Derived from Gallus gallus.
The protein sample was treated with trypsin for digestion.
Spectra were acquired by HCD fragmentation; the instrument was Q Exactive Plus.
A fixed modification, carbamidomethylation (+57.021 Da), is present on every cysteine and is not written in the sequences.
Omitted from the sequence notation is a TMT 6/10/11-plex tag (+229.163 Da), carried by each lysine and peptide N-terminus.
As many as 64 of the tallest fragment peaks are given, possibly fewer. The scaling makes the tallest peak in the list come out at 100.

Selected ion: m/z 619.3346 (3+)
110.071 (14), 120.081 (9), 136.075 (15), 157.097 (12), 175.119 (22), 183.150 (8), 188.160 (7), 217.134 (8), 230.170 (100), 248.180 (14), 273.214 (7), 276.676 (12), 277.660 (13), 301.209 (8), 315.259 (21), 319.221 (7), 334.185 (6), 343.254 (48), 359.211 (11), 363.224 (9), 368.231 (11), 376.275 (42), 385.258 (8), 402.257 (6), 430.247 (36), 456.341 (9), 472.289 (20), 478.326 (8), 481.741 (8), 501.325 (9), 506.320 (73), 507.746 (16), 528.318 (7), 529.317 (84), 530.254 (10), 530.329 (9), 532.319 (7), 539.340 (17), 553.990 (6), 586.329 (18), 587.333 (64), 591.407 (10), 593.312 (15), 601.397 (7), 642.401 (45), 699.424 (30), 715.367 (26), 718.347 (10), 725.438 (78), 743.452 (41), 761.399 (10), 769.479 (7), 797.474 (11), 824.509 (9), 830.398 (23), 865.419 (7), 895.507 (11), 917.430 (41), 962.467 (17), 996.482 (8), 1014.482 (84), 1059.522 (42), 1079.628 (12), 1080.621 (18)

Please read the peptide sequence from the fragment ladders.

The precursor is at m/z 619.3346, its charge is 3+, and its neutral mass is 1854.982 Da.

y ions read from the C-terminal end; the starting point is water plus a proton (19.018):
y1 175.119: +156.101 = R
y3 385.258: +210.139 = a gap that could be L/I + P
y4 472.289: +87.031 = S
y5 586.329: +114.040 = N
y6 715.367: +129.038 = E
y7 830.398: +115.031 = D
y8 917.430: +87.032 = S
y9 1014.482: +97.052 = P
Gap between the last y ion and the whole peptide (MH+): 841.51 = residues left unassigned

The b ladder begins at 1.007 (a proton) and is read from the N-terminus:
b1 301.209: +300.202 = A with the terminal +229.16
b2 430.247: +129.038 = E
b3 529.317: +99.070 = V
b4 642.401: +113.084 = L/I
b5 743.452: +101.051 = T

Across the two ladders, b 743.452 to the complement of y 1014.482: 99.06 = V

Partial sequence: AEVLTVPSDENS[210.139 Da]R. Read L as L or I.

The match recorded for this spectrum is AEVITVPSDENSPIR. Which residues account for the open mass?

210.139 Da is PI, whose residues add up to 210.137.
Whole peptide: calculated 1854.989 Da, measured 1854.982.

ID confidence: 99%
Annotation: 175.119 [y1 +R] | 385.258 [y3 +PI] | 472.289 [y4 +S] | 586.329 [y5 +N] | 715.367 [y6 +E] | 830.398 [y7 +D] | 917.430 [y8 +S] | 1014.482 [y9 +P] | 507.746 [y9^2+] | 301.209 [b1 +A] | 430.247 [b2 +E] | 529.317 [b3 +V] | 642.401 [b4 +I] | 743.452 [b5 +T] | 368.231 [y3-NH3] | 725.438 [b5-H2O] | 824.509 [b6-H2O] | 273.214 [a1] | 402.257 [a2] | 501.325 [a3] | 230.170 [whole tag]